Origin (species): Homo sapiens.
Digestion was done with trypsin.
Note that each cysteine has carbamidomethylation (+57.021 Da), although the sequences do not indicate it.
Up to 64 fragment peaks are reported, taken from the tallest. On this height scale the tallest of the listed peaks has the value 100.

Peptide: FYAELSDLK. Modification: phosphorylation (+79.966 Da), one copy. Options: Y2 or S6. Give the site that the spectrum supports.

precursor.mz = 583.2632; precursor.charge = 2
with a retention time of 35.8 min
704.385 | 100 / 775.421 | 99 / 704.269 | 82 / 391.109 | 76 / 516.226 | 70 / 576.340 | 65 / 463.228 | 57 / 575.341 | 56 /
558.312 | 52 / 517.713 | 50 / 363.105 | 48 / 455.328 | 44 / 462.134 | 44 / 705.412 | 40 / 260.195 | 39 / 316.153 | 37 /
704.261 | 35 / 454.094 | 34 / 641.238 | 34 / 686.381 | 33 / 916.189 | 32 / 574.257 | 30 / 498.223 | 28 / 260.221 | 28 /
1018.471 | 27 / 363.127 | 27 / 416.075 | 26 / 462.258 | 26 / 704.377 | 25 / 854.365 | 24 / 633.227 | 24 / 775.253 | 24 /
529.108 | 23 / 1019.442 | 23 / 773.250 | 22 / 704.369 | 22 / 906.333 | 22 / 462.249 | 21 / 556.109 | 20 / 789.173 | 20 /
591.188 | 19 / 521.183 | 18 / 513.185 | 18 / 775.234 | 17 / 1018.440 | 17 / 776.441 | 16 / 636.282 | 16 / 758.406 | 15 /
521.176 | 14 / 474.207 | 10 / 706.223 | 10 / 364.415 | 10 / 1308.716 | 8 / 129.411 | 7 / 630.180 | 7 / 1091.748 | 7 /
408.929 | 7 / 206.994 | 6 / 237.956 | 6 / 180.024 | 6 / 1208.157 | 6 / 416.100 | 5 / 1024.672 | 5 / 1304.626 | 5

Evidence: b5 at 704.269, y6 at 704.385 and y7 at 775.421. Fits Y2. Does not fit S6. So it is Y2: FY[+79.9663]AELSDLK.

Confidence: confident, 99%
Identified fragments: 260.20 is y2; 462.26 is y4; 575.34 is y5; 704.39 is y6; 775.42 is y7; 1018.44 is y8; 391.11 is b2; 462.13 is b3; 591.19 is b4; 704.27 is b5; 906.33 is b7; 558.31 is y5-NH3; 686.38 is y6-H2O; 758.41 is y7-NH3; 363.11 is a2; 574.26 is precursor-H2O(2+); 316.15 is int. LSD